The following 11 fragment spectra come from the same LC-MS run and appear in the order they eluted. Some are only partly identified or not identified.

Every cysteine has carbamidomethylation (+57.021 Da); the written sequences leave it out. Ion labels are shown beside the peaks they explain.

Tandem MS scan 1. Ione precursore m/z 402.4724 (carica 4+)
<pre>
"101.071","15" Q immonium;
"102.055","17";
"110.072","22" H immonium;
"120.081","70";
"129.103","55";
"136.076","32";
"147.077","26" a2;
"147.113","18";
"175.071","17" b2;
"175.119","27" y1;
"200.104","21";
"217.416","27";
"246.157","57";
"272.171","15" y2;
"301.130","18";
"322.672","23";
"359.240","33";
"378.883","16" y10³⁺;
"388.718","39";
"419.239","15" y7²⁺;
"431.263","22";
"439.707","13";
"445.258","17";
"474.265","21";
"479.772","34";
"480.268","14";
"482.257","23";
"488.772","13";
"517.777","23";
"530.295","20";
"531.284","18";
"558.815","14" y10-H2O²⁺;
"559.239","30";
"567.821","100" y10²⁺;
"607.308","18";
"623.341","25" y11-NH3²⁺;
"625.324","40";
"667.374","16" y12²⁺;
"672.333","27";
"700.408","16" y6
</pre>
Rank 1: SSVAQPSLHTAQKPR (99%)
Bond coverage: 7 of 14; Protein match: Glutamyl-tRNA(Gln) amidotransferase subunit B, mitochondrial (Gatb, Q99JT1); Protein positions: 43-57; Cleavage: one end was not made by the enzyme; Order taken from the database: A4-Q5, P6-L8, T10-K13

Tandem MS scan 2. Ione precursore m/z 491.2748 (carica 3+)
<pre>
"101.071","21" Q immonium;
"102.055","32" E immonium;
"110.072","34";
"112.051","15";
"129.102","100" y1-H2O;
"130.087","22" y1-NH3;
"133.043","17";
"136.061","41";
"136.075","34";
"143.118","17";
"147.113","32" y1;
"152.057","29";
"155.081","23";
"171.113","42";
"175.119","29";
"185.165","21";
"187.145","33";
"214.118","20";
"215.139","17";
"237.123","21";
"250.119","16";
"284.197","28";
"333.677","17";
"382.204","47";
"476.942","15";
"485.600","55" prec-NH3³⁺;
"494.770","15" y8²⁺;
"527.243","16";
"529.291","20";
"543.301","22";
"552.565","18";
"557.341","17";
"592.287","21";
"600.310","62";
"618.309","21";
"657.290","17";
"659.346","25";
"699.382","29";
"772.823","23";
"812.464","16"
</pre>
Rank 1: K[Carbamyl]VNVVEQEKIDK (15%) / TISLGNKIGAGPSEK (10%)

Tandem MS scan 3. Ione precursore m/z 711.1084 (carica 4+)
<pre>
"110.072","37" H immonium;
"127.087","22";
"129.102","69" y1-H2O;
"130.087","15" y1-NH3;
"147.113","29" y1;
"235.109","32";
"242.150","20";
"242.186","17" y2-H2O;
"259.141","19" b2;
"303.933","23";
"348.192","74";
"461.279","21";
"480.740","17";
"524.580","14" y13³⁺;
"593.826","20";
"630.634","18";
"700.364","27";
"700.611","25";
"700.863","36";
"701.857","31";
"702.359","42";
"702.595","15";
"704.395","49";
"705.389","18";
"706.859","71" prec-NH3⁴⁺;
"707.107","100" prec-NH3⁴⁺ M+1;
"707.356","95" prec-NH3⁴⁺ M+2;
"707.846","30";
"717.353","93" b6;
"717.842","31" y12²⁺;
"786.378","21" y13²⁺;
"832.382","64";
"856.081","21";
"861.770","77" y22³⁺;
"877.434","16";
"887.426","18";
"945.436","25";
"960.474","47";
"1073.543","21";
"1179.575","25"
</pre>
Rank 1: SK[Carbamyl]TSNRPLMVIHHLDECPHSQALK (30%) / [Carbamyl]-SKTSNRPLMVIHHLDECPHSQALK (10%)
The peaks do not settle the modification site.

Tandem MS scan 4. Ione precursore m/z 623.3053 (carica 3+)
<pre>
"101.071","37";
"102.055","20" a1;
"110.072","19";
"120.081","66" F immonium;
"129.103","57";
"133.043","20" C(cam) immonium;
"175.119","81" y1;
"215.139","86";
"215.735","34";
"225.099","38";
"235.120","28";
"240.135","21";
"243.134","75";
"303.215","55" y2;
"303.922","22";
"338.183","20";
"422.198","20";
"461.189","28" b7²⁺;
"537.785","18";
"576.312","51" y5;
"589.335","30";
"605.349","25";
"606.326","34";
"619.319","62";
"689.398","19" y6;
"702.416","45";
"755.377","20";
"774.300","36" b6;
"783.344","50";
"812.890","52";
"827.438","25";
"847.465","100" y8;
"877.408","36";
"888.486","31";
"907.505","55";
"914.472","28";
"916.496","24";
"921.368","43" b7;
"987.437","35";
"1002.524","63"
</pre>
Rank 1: ERCPACFVGTITGDKR selected as M+1 (90%)
Bond coverage: 7 of 15; Protein match: Phosphoribosylformylglycinamidine synthase (Pfas, Q5SUR0); Protein positions: 582-597; Order taken from the database: E1-C6, G9-T10, T12-D14

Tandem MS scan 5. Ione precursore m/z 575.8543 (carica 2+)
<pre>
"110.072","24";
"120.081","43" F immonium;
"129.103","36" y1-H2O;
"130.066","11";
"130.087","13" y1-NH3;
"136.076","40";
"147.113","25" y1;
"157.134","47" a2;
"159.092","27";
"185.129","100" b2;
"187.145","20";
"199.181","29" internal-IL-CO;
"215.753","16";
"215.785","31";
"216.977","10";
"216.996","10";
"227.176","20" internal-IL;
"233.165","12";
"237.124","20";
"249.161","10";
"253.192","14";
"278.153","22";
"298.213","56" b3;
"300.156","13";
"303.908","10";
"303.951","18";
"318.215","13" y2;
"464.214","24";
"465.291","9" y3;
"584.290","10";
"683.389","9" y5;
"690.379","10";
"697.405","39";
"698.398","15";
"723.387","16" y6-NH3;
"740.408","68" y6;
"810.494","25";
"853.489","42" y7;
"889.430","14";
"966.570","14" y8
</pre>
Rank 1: IAILGFAFK[Carbamyl]K (90%)
Bond coverage: 7 of 9; Protein match: UDP-glucose 6-dehydrogenase (Ugdh, O70475); Protein positions: 331-340; Order taken from the database: I1-A2, F6-A7

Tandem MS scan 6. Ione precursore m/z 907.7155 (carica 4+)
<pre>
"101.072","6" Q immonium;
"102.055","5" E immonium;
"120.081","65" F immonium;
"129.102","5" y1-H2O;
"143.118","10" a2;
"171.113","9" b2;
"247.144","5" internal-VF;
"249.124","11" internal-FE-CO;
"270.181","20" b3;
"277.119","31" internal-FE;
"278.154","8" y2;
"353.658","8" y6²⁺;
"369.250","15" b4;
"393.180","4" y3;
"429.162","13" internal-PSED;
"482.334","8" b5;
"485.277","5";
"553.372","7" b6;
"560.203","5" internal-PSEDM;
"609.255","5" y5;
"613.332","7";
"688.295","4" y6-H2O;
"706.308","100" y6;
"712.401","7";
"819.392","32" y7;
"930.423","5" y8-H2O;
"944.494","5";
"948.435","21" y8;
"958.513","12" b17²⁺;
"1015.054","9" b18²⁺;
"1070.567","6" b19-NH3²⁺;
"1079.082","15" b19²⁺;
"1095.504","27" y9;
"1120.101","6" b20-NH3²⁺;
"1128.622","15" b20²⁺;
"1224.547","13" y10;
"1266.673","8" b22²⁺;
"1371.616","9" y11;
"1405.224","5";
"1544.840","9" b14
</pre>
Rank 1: GIVVLAQSYKENEIKENIQVFEFELPSEDMK selected as M+1 (99%)
Bond coverage: 18 of 30; Protein match: Aldo-keto reductase family 1, member C19 (Akr1c19, G3X9Y6); Protein positions: 264-294; Order taken from the database: G1-I2, Q7-I14, K15-N17, S27-E28, M30-K31

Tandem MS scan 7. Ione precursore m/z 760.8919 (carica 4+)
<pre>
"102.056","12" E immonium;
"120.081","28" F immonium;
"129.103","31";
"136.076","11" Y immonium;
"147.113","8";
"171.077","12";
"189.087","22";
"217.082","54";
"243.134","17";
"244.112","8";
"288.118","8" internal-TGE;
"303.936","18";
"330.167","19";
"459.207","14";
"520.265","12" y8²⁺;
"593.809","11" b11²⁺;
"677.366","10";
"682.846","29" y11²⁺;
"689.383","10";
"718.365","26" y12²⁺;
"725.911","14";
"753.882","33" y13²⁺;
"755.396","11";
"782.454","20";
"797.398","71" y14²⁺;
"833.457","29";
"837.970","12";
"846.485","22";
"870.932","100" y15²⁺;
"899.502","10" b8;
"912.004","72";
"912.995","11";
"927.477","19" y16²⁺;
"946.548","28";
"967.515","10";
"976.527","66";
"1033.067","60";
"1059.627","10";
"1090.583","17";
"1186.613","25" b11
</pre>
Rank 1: GWLKIDSVTGEIFSAAPLDRETESVYR selected as M+1 (90%)
Bond coverage: 8 of 26; Protein match: Cadherin-17 (Cdh17, Q9R100); Protein positions: 607-633; Order taken from the database: G1-V8, T9-E11, P17-D19, R20-R27

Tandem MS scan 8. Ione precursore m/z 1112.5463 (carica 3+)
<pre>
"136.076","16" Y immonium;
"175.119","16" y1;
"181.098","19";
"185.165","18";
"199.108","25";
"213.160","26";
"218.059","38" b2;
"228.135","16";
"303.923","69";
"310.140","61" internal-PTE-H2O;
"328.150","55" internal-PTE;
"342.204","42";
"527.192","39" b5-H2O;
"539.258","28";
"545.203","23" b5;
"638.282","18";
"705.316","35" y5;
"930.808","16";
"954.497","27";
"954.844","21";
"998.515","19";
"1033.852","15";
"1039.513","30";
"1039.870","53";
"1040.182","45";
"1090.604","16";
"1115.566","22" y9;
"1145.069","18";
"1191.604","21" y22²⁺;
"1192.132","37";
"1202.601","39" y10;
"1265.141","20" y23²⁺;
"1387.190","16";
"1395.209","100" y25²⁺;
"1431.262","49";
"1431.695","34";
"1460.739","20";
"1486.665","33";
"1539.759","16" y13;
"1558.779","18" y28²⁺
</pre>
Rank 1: GCPTEPYFGSLSALVSQHSISPISLPCCLR selected as M+2 (90%)
Bond coverage: 9 of 29; Protein match: Tensin-2 (Tns2, Q8CGB6); Protein positions: 1206-1235; Order taken from the database: G1-C2, P3-E5, P6-Y7, G9-Q17, H18-I20, P22-L25, P26-L29

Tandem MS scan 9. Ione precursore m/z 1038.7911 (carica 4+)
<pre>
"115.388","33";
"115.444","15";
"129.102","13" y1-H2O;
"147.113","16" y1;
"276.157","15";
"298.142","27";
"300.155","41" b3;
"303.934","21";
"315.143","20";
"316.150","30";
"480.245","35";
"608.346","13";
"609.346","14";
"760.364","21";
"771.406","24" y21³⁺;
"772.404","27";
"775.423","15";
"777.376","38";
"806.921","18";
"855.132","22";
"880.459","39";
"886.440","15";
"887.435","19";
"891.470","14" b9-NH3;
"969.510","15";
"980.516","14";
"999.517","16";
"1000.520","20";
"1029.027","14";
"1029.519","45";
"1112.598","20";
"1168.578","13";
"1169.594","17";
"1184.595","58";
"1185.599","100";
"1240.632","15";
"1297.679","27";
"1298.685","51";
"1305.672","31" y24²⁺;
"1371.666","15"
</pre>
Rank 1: AIDVPGQVQVYELQPSNLEAEQPLQEIMGAVVADKDKK selected as M+2 (45%)

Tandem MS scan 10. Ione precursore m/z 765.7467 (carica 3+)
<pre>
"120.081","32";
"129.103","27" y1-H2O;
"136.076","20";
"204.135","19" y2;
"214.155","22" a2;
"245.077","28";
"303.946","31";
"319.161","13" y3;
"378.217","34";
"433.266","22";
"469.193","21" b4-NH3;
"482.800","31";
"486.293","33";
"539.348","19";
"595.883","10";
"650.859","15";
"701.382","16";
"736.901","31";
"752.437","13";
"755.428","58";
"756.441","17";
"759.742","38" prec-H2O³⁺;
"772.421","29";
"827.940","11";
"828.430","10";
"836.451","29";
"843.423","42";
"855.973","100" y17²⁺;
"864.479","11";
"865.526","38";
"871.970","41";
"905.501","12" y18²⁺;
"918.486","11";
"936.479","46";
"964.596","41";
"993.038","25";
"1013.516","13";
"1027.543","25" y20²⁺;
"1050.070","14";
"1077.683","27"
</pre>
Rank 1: QLDEVPASIDALREVVAAVN[Deamidated]GK (60%)

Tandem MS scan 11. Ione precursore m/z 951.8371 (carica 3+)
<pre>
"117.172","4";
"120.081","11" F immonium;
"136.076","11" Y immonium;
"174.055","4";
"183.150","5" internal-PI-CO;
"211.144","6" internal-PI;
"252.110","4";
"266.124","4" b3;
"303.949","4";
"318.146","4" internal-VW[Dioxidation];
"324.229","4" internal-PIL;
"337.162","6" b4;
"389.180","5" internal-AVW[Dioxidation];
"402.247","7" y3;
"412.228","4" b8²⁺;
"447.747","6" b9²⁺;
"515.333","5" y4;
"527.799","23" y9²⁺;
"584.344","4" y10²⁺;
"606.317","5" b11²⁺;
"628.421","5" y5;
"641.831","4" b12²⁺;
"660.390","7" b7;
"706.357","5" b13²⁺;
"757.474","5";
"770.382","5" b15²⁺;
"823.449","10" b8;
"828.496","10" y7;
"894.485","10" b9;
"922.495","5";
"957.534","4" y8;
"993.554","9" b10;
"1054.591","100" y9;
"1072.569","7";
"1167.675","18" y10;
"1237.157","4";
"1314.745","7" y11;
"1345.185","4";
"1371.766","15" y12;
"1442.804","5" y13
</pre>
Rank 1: GHAAPILYAVW[Dioxidation]AEAGFLPEAELLNLR (90%)
Bond coverage: 18 of 25; Protein match: Transketolase (Tkt, P40142); Protein positions: 76-101; Order taken from the database: G1-A3, P5-L7, A20-E21, N24-R26

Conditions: The biological source of the sample is Mus musculus. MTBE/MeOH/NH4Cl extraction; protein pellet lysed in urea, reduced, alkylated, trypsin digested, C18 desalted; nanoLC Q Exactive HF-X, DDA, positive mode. Recorded for this sample: genotype: wild type; health: healthy. Enzymatic digestion was performed using trypsin. Mass spectrometer Q Exactive HF-X, fragmentation HCD.